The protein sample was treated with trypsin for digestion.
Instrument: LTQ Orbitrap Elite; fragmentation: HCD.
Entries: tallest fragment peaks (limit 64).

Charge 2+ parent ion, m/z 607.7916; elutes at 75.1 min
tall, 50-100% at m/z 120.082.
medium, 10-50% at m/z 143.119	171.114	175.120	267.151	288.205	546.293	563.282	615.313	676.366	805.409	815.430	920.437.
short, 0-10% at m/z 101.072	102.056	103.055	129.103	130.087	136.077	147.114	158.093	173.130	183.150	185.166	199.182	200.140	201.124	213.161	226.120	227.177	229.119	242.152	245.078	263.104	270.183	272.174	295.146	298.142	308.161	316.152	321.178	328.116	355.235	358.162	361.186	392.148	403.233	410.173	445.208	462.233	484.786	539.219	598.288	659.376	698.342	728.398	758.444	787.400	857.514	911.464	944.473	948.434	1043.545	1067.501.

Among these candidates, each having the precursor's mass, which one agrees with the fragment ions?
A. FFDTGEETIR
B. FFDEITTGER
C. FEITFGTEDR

Choice B, FFDEITTGER. Ion matches (b and y): 7 for A, 11 for B and 2 for C.

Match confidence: firm, 99%
What each peak is: immonium F = 120.08; y8 = 920.44; a2 = 267.15; y5 = 563.28; y6 = 676.37; y1 = 175.12; y7 = 805.41; b3 = 410.17; y9 = 1067.50; int. DE = 245.08; b2 = 295.15; y4 = 462.23; int. FD = 263.10; int. FDE = 392.15; y3 = 361.19; immonium E = 102.06; y7-H2O = 787.40; y1-NH3 = 158.09; int. DEI = 358.16; b4 = 539.22; y4-NH3 = 445.21
Probable second peptide in the scan: AVVESLPDDLR [z=2] - b2 = 171.11; b3 = 270.18; y2 = 288.21; y3 = 403.23; y5 = 615.31; y6 = 728.40; y7 = 815.43; y8 = 944.47; y9 = 1043.55